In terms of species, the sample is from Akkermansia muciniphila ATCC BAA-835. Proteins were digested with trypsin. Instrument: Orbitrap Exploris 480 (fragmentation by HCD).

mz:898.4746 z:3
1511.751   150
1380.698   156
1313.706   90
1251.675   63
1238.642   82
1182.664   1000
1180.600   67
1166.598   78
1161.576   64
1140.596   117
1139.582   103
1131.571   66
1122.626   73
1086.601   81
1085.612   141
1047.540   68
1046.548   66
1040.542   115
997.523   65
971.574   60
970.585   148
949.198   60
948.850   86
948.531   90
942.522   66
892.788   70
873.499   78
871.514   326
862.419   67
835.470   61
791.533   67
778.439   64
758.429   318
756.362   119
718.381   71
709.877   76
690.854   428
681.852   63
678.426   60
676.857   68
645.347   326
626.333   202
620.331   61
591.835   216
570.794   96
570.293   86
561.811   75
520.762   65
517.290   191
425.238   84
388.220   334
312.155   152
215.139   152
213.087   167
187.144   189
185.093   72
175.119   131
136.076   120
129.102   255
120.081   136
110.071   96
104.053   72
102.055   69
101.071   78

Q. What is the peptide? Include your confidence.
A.
- TLVKHVLDSEEEMPDVLIQGWVR | 99%

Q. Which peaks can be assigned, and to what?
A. 101.071 [immonium Q], 102.055 [immonium E], 104.053 [immonium M], 110.071 [immonium H], 175.119 [y1], 185.093 [PD-CO internal], 187.144 [a2], 213.087 [PD internal], 215.139 [b2], 312.155 [PDV internal], 425.238 [PDVL internal], 517.290 [y4], 561.811 [b10²⁺], 591.835 [y10²⁺], 626.333 [b11²⁺], 645.347 [y5], 678.426 [b6], 681.852 [b12-H2O²⁺], 690.854 [b12²⁺], 758.429 [y6], 862.419 [b15²⁺], 871.514 [y7], 892.788 [precursor-NH3³⁺], 970.585 [y8], 1085.612 [y9], 1122.626 [b10], 1182.664 [y10], 1251.675 [b11], 1313.706 [y11], 1380.698 [b12], 1511.751 [b13]